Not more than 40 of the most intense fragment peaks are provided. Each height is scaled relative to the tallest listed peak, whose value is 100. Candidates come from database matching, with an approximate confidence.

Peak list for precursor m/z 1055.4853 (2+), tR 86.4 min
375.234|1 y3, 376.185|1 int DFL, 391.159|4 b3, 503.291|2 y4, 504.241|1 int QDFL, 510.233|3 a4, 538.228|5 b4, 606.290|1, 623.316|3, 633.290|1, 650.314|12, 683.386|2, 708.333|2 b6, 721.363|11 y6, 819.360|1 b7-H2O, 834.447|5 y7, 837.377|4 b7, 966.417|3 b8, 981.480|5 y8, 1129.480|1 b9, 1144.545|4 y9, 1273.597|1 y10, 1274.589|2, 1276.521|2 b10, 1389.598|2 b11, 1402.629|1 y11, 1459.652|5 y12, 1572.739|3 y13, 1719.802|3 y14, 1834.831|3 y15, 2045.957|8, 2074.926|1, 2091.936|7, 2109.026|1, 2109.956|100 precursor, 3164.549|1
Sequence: FQDFLGEEYM[Oxidation]IAM[Oxidation]QSLR (99%)
Modified residues: oxidation on M10 and oxidation on M13 | Elemental formula: C93H140N22O30S2 | Calculated monoisotopic mass: 2108.9547 Da | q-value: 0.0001

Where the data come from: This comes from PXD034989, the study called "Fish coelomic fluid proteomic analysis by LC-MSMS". Protein cleavage by trypsin. Mass spectrometer used: timsTOF Pro.